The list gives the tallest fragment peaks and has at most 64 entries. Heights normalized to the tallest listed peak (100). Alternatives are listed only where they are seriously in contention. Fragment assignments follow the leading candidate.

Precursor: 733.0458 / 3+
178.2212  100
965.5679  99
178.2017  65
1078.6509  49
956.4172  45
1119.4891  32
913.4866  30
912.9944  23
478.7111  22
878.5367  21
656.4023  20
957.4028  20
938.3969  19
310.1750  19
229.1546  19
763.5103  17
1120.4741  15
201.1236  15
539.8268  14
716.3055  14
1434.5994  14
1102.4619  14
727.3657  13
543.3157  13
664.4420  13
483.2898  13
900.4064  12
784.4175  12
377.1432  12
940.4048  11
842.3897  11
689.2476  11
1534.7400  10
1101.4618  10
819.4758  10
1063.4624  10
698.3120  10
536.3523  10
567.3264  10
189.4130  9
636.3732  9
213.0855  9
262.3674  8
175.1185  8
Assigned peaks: 201.1236 -> int LS, 213.0855 -> int PD, 310.1750 -> y2, 478.7111 -> b9^2, 483.2898 -> y8^2, 536.3523 -> y4, 539.8268 -> y9^2, 664.4420 -> y5, 698.3120 -> b6, 727.3657 -> precursor-17^3, 763.5103 -> y6, 878.5367 -> y7, 912.9944 -> y16^2, 938.3969 -> b9-18, 956.4172 -> b9, 965.5679 -> y8, 1078.6509 -> y9, 1101.4618 -> b10-18, 1102.4619 -> b10-17, 1119.4891 -> b10
Sequences that fit:
* C(pyrocam)TKPDLSNGYISDVKLLYK | more likely than not, 70%
Neutral mass: 2196.116 Da

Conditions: The biological material was derived from Macaca mulatta. Sample conditions: material: depleted plasma; health: cortical injury of primary motor cortex; time: 14 days after injury (before second infusion). The protease used was trypsin. Instrument: Orbitrap Fusion Lumos (fragmentation by HCD).